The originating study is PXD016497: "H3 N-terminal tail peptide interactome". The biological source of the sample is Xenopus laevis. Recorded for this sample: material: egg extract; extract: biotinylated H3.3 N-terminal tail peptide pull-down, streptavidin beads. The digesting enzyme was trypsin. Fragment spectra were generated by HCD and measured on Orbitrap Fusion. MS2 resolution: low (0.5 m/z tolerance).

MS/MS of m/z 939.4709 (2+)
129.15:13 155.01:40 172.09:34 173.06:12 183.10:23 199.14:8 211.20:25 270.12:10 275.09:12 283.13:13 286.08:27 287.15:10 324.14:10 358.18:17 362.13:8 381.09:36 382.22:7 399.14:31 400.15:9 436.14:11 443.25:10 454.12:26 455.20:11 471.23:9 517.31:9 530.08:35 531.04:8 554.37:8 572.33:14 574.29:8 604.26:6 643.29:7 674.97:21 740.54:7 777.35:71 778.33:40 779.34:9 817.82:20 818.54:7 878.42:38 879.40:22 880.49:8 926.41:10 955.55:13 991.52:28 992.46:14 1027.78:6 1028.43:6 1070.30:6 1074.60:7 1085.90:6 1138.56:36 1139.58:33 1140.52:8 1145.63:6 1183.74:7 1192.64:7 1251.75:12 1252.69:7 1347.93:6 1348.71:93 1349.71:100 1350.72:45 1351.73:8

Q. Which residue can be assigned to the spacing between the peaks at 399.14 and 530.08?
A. The residue matching the gap of 130.94 is methionine (M), residue mass 131.04.

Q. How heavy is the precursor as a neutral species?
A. The expression (m/z − 1.00728) × 2 evaluates to 1876.927 Da.

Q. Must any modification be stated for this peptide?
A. No, none to report.

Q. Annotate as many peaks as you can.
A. 1348.71: y12+; 777.35: y7+; 778.33: y7+ isotope; 878.42: y8+; 381.09: b4-H2O+; 1138.56: y10+; 530.08: b5+; 1139.58: y10+ isotope; 399.14: b4+; 991.52: y9+; 879.40: y8+ isotope; 674.97: y12++; 992.46: y9+ isotope; 129.15: y1-H2O+; 1251.75: y11+; 275.09: y3+; 324.14: b3-H2O+; 517.31: y5+; 400.15: b4+ isotope; 531.04: b5+ isotope; 382.22: b4-H2O+ isotope; 1252.69: y11+ isotope; 740.54: y13++

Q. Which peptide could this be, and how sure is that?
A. EDPGMPLFLTPYLEAGK [very strong]

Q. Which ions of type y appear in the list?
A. y3, y5, y7, y8, y9, y10, y11, y12 and y13.

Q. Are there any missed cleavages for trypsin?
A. Zero.

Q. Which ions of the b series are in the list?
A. b4 and b5.